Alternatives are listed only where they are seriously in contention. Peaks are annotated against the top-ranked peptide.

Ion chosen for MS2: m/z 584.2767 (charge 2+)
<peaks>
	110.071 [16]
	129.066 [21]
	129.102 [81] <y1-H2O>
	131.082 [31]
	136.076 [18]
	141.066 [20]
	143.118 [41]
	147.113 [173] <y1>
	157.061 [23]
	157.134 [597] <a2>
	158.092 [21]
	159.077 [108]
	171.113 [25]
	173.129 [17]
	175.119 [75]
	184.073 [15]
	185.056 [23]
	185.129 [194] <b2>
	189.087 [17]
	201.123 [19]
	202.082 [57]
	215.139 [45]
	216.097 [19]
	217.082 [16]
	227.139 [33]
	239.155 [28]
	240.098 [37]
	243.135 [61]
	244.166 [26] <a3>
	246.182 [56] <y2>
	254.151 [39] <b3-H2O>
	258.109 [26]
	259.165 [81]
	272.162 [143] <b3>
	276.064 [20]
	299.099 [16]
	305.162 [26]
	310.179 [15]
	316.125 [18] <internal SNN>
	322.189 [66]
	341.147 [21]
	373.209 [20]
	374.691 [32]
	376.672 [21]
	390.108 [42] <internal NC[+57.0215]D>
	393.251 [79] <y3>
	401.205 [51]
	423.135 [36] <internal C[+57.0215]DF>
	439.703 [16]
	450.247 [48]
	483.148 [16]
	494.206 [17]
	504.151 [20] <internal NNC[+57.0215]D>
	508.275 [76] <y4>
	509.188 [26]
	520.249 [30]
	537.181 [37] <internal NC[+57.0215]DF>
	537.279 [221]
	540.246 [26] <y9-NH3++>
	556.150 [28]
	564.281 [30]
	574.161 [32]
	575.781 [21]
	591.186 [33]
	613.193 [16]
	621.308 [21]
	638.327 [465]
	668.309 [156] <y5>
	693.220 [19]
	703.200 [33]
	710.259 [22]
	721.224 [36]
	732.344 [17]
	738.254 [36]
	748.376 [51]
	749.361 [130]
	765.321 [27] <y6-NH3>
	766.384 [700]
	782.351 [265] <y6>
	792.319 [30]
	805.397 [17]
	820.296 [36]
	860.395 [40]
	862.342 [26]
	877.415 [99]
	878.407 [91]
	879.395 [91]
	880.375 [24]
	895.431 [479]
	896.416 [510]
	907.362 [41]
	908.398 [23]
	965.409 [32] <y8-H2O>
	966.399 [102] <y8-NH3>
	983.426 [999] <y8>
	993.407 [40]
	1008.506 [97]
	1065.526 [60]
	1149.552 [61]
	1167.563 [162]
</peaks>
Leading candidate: ALSNNC[+57.0215]DFVK (almost certain)
Modifications: carbamidomethylation on C6
Formula: C49H78N14O17S
Precursor mass error: -0.1 ppm
Backbone bonds with an ion: 8 of 9
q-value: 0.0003
Observed mass: 1166.539 Da
Looks chimeric with: TGLEQTSQFR, 2+, precursor 583.79. Ions: b2 159.077, y1 175.119, y2 322.189, b4 401.205, y3 450.247, y4 537.279, y5 638.327, y6 766.384, y7 895.431, y8 1008.506

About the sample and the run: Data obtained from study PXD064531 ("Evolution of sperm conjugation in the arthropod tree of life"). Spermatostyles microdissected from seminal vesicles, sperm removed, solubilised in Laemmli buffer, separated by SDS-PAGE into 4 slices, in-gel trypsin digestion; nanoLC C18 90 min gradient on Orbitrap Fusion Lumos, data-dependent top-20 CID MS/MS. Sample details: organism: Cuerna striata; material: spermatostyles (pooled from several males); extract: SDS-PAGE gel slice, in-gel tryptic digest; fraction: gel slice 3. Digested with trypsin. Instrument for these spectra: Orbitrap Fusion Lumos.